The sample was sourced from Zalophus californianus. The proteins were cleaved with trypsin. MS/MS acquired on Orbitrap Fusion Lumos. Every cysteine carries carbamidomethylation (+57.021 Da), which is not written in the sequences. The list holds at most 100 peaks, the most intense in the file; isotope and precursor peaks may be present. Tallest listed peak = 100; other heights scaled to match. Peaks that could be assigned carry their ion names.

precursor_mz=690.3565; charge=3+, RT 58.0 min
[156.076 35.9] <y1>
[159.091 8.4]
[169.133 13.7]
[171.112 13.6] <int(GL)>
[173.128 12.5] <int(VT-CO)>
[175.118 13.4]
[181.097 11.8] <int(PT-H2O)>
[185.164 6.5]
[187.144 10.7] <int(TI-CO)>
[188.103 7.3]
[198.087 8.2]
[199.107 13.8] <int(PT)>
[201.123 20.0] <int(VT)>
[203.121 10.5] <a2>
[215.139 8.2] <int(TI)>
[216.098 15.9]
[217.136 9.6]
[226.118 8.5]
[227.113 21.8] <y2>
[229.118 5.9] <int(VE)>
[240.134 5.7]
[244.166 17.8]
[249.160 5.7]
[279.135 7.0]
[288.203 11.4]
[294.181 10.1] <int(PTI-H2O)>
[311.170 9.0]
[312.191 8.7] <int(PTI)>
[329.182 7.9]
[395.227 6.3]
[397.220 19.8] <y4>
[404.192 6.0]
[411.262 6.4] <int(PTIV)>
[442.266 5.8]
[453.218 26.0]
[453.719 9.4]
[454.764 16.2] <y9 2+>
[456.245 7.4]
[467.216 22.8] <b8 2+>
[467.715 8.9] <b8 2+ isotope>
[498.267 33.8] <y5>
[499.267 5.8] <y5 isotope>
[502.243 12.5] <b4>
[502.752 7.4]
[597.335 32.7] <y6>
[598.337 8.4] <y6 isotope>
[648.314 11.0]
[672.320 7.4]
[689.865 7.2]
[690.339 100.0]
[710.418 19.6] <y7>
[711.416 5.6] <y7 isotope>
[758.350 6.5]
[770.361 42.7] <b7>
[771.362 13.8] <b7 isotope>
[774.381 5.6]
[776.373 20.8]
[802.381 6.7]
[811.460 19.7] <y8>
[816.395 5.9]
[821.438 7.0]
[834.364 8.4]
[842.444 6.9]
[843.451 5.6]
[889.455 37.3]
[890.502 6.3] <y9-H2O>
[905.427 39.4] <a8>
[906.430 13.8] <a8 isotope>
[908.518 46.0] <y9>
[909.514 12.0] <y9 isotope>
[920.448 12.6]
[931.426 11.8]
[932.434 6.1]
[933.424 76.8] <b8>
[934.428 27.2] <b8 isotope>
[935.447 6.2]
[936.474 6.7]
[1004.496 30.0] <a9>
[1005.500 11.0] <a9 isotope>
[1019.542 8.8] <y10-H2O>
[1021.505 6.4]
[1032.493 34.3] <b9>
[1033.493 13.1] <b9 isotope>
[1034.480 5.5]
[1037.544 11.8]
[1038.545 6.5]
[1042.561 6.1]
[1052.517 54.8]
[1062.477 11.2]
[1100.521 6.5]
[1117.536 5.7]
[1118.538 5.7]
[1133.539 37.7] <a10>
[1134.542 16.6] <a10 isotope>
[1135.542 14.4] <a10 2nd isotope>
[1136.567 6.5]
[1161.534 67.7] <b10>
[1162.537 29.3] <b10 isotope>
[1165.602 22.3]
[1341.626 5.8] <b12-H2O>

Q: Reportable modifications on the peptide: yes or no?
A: Modifications to report: none.

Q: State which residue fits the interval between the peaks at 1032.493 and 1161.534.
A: The interval measures 129.041 and matches glutamate (E), residue mass 129.043.

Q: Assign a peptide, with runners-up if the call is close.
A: VMDRPGNYVEPTIVTGLAH - 99%